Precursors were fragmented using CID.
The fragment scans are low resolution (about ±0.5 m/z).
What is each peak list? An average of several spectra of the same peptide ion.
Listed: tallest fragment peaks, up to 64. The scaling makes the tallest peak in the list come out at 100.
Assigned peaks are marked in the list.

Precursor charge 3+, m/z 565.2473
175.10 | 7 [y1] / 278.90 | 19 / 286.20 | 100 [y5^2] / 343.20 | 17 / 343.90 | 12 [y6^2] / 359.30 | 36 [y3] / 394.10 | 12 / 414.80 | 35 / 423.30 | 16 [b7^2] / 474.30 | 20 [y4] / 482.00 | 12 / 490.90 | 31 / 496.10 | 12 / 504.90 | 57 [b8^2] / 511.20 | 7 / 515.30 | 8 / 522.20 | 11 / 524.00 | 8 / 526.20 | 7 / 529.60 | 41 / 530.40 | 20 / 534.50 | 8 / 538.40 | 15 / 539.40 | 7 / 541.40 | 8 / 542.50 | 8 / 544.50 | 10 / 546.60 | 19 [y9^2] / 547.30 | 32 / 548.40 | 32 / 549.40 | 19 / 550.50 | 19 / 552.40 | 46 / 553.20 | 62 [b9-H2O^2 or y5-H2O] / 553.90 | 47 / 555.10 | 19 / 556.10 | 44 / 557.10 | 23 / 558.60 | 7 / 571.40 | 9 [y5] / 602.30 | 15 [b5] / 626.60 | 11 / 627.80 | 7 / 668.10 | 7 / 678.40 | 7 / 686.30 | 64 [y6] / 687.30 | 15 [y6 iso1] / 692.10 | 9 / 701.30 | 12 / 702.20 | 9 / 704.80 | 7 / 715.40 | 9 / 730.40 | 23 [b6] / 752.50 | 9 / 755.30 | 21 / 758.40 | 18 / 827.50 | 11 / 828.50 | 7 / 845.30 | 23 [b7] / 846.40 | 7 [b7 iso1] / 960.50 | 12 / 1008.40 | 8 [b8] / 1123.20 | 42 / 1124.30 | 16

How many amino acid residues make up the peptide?
14 residues in total.

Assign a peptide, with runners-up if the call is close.
MYHGIQDYDPDSPR
Posterior probability: 99%